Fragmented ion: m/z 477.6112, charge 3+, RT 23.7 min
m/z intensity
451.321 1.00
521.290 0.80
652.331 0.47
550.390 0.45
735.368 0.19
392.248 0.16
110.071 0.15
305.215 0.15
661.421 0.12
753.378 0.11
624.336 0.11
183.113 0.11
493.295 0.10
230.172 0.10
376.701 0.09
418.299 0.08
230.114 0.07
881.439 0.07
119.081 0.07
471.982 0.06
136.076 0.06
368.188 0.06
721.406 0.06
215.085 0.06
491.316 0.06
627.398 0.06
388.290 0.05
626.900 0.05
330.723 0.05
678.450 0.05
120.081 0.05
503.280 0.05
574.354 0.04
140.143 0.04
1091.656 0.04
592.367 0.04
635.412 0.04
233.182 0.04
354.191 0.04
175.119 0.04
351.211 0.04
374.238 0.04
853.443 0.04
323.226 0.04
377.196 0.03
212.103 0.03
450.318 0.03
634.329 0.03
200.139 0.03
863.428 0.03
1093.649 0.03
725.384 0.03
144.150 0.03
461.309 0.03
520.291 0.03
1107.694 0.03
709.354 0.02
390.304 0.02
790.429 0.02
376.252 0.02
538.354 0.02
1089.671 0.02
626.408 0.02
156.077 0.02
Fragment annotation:
212.103 int. TQ-H2O
230.114 int. TQ
305.215 tag ion
392.248 b1
451.321 y1
493.295 a2
503.280 b2-H2O
520.291 y6 2+
521.290 b2
550.390 y2
624.336 a3
652.331 b3
661.421 y3-NH3
678.450 y3
725.384 a4
735.368 b4-H2O
753.378 b4
853.443 a5
863.428 b5-H2O
881.439 b5
Potential peptides:
- (+304.21)-SEMTQVK(+304.21) (confident)
Modified residues: a TMTpro tag on the N-terminus and a TMTpro tag on K7 | Theoretical neutral mass: 1429.8096 Da | Precursor mass error: +1.5 ppm | Cleavages seen: 6 of 6

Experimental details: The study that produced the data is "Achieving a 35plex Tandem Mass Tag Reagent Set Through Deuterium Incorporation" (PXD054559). Organism of origin: Homo sapiens. The sample: material: cells. The sample was digested using trypsin. Ion dissociation was performed by HCD.